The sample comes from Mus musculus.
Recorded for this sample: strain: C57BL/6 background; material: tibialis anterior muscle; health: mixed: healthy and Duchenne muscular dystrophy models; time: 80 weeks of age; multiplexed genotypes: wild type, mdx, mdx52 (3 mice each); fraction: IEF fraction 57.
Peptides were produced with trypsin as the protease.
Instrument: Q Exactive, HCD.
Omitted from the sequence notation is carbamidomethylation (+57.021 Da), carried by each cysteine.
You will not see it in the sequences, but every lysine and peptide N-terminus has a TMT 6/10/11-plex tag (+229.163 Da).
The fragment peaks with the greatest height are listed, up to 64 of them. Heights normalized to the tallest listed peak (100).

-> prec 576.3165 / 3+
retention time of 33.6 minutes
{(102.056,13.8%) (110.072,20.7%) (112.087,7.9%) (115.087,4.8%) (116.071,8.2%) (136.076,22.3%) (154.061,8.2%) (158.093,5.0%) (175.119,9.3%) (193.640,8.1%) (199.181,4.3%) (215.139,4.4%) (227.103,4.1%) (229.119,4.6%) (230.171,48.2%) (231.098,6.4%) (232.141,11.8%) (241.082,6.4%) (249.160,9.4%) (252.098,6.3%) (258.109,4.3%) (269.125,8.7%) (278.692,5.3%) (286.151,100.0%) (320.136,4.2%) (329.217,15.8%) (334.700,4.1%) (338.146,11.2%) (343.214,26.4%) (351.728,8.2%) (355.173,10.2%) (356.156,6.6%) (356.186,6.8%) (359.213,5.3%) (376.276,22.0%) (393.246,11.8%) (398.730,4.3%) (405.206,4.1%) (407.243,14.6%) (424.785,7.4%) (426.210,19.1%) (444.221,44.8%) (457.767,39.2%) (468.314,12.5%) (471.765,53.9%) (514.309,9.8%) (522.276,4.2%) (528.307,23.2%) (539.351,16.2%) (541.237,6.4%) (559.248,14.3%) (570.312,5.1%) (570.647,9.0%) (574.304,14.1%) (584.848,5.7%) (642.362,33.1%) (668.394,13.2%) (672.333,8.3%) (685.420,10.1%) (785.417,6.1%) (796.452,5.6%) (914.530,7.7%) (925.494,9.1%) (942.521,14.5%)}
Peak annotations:
175.119,y1 +R
286.151,y2 +E(-h2o)
444.221,y4 +AS
559.248,y5 +D
672.333,y6 +L
785.417,y7 +L
193.640,b1++ +R
278.692,b3++ +VA
685.420,b4 +E
343.214,b4++
407.243,b5++ +Q
942.521,b6 +E
471.765,b6++
528.307,b7++ +L
584.848,b8++ +L
642.362,b9++ +D
158.093,y1-NH3
269.125,y2-NH3
355.173,y3-H2O
356.156,y3-NH3
426.210,y4-H2O
541.237,y5-H2O
468.314,b2-NH3
539.351,b3-NH3
668.394,b4-NH3
334.700,b4-NH3++
796.452,b5-NH3
398.730,b5-NH3++
925.494,b6-NH3
914.530,a6
570.312,p-H2O+++
229.119,internal LD
258.109,internal EQ
102.056,imm(E)
112.087,imm(R-NH3)
230.171,whole tag
570.647,p-H2O+++ isotope
Leading candidate: RVAEQELLDASE(-h2o)R
Est. probability: 80%
Next best: RVAEQELLDAS(-h2o)ER (prob. 10%)
The doubt is over which residue is modified.
Protein: Myosin-4 (Myh4, Q5SX39); Species: Mus musculus